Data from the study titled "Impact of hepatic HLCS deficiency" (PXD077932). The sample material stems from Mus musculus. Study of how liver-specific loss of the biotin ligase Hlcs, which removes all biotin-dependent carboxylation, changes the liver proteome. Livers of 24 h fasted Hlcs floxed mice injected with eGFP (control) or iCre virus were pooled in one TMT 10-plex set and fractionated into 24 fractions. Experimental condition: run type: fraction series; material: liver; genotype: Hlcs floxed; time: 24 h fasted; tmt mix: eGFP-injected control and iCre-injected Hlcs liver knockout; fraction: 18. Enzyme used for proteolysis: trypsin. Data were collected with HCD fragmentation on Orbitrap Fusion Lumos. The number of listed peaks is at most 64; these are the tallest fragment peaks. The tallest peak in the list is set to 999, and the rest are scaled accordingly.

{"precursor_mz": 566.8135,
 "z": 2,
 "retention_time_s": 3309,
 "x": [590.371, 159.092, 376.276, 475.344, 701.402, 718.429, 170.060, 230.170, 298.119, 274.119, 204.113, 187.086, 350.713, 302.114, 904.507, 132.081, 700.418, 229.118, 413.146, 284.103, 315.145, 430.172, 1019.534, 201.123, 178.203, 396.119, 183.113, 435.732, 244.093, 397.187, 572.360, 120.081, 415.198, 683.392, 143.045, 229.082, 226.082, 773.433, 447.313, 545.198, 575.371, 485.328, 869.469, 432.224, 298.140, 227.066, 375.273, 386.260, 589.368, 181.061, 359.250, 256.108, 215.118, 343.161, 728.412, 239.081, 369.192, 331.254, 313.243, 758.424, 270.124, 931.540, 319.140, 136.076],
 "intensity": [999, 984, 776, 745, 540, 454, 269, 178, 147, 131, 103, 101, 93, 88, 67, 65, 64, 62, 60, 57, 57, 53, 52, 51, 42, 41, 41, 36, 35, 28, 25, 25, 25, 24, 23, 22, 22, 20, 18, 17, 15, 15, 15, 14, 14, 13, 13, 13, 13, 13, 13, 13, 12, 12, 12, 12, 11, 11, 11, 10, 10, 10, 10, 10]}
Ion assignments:
  376.276 y1
  475.344 y2
  590.371 y3
  718.429 y4
  904.507 y5
  1019.534 y6
  229.118 b2
  415.198 b3
  359.250 y1-NH3
  572.360 y3-H2O
  700.418 y4-H2O
  701.402 y4-NH3
  350.713 y4-H2O++
  397.187 b3-H2O
  201.123 a2
  244.093 internal QD
  274.119 internal DW-CO
  302.114 internal DW
  315.145 internal WQ
  343.161 internal QDV
  430.172 internal DWQ
  545.198 internal DWQD
  159.092 imm. W
  230.170 intact tag
Putative peptide: LDWQDVK(+229.16)
Estimated probability: 99%
Other candidates: none
Mods: a TMT 6/10/11-plex tag on K7
Molecular formula: C49[13C]4H82N11[15N]O15
Precursor mass error: -0.2 ppm
Neutral mass: 1131.612 Da
Order not fixed by the main ion series: none